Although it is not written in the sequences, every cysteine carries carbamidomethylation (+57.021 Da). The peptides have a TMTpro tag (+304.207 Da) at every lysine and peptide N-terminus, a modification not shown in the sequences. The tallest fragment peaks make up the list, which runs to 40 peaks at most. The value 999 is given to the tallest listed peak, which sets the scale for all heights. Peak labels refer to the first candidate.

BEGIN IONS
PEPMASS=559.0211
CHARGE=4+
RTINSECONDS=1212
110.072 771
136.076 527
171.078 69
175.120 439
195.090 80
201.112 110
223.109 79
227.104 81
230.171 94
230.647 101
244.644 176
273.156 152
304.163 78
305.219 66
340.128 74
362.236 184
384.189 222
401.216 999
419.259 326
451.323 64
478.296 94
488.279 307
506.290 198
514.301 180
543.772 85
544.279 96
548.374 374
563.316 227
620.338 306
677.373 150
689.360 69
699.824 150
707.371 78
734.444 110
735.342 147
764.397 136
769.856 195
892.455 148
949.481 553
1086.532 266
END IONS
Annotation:
110.072  imm. H
136.076  imm. Y
175.120  y1
195.090  internal-HG
201.112  y3++
227.104  internal-PE
304.163  y2
340.128  internal-DSH
362.236  b1
384.189  y3-NH3
401.216  y3
419.259  b2
478.296  a3
488.279  b3-H2O
506.290  b3
514.301  y4
543.772  y10++
563.316  b4
620.338  b5
677.373  y5
689.360  b6-H2O
699.824  b13++
707.371  b6
735.342  b14++
764.397  y6
769.856  b15-H2O++
892.455  y8
949.481  y9
1086.532  y10
Suggested sequence: GGSGGSTDSHHGGASYIPER
Probability: 0.99
Mods: only the fixed ones; Theoretical neutral mass: 2232.0480 Da; Backbone bonds with an ion: 16 of 19; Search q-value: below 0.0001; Protein's organism: Mus musculus; Measured neutral mass: 2232.055 Da; Order taken from the database: T7-H10

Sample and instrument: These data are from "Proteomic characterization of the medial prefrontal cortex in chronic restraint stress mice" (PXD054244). Species: Mus musculus. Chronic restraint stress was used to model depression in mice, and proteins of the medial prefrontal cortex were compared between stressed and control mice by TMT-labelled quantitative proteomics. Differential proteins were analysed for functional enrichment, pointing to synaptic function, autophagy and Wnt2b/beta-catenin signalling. Recorded for this sample: material: medial prefrontal cortex. Digestion protease: trypsin. What were the spectra measured on? Orbitrap Fusion Lumos.